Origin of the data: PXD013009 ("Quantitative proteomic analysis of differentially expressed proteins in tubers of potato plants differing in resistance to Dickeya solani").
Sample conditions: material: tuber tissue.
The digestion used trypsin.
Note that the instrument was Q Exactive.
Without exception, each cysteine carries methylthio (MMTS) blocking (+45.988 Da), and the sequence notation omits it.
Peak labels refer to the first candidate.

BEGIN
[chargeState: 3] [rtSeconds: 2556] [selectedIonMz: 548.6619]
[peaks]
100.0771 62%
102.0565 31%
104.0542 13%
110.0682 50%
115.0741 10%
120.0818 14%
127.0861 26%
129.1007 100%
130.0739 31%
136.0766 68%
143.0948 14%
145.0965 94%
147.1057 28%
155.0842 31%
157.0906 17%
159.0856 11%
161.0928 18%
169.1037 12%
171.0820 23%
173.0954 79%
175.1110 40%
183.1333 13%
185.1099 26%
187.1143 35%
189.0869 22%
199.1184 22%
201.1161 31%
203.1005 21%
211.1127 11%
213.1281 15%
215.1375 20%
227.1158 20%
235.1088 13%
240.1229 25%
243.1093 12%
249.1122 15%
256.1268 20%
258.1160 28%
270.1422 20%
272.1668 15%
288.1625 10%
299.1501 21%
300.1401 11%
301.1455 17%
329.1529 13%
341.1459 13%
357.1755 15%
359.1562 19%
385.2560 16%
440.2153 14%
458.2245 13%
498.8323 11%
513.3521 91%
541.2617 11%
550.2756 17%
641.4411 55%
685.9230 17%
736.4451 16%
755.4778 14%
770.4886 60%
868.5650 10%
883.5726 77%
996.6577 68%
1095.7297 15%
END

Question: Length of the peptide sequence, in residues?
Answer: Peptide length = 15 residues.

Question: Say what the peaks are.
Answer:
| m/z | ion |
|---|---|
| 513.3521 | y(4) |
| 641.4411 | y(5) |
| 770.4886 | y(6) |
| 883.5726 | y(7) |
| 996.6577 | y(8) |
| 498.8323 | y(8)²⁺ |
| 1095.7297 | y(9) |
| 685.9230 | y(12)²⁺ |
| 736.4451 | y(13)²⁺ |
| 129.1007 | y(1)-H2O |
| 155.0842 | b(2)-H2O |
| 256.1268 | b(3)-H2O |
| 145.0965 | a(2) |
| 102.0565 | imm. E |

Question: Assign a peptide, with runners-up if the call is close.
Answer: ATTSSTVILEKPLRK 99%

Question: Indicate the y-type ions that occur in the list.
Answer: y4, y5, y6, y7, y8, y9, y12 and y13.

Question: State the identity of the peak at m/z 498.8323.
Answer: What appears at m/z 498.8323 is y(8)²⁺, namely the last 8 residues (ILEKPLRK), charge 2+.

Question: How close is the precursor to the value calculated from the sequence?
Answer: Theory gives m/z 548.6612; the error is then +1.3 ppm.

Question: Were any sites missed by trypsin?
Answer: Missed sites: 1, after R14.